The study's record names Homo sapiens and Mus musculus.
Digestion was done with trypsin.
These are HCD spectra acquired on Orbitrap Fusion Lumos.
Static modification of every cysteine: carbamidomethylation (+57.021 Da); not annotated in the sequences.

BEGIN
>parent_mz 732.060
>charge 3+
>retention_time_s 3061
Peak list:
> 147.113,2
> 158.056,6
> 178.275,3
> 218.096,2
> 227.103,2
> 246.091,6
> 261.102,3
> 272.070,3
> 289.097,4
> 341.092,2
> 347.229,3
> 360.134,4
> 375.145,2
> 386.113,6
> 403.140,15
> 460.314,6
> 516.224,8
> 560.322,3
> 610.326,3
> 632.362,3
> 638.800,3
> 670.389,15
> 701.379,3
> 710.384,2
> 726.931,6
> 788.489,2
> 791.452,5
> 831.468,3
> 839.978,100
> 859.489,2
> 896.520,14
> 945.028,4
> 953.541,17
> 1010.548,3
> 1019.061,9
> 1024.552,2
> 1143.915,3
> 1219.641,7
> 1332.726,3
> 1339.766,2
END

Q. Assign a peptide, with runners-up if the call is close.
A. (+43.01)-NMNLPEIPRNINIGDISIK [fairly confident]

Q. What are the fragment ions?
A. 147.11 y1 | 347.23 y3 | 460.31 y4 | 632.36 y6 | 859.49 y8 | 1339.77 y12 | 670.39 y12²⁺ | 726.93 y13²⁺ | 791.45 y14²⁺ | 839.98 y15²⁺ | 896.52 y16²⁺ | 953.54 y17²⁺ | 1019.06 y18²⁺ | 158.06 b1 | 289.10 b2 | 403.14 b3 | 516.22 b4 | 831.47 y15-NH3²⁺ | 945.03 y17-NH3²⁺ | 1010.55 y18-NH3²⁺ | 272.07 b2-NH3 | 386.11 b3-NH3 | 261.10 a2 | 375.15 a3 | 218.10 internal-MN-CO | 227.10 internal-PE | 246.09 internal-MN

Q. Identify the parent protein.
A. AP-3 complex subunit sigma-1 (AP3S1, Q92572, Homo sapiens), residues 167 to 185.